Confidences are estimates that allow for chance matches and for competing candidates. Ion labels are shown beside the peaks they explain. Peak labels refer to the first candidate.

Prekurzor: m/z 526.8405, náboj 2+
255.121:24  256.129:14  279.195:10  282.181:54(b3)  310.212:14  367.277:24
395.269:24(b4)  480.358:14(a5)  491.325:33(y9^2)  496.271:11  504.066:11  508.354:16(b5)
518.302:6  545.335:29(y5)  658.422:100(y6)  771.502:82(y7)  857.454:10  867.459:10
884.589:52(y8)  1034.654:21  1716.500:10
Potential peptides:
1. APLIITVVAR [firm, 99%]
Molecular formula: C49H89N13O12 | Theoretical neutral mass: 1051.6754 Da | Precursor error: -8.5 ppm | Matched intensity: 71% | Bond coverage: 5 of 9 | Neutral mass: 1051.666 Da | Residues the ladder does not order: T6-R10

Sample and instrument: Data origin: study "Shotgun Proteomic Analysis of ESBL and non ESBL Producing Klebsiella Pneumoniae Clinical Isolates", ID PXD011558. Sample organism: Klebsiella pneumoniae subsp. pneumoniae KP5-1. The protease used was trypsin. The measurements were made on TripleTOF 5600.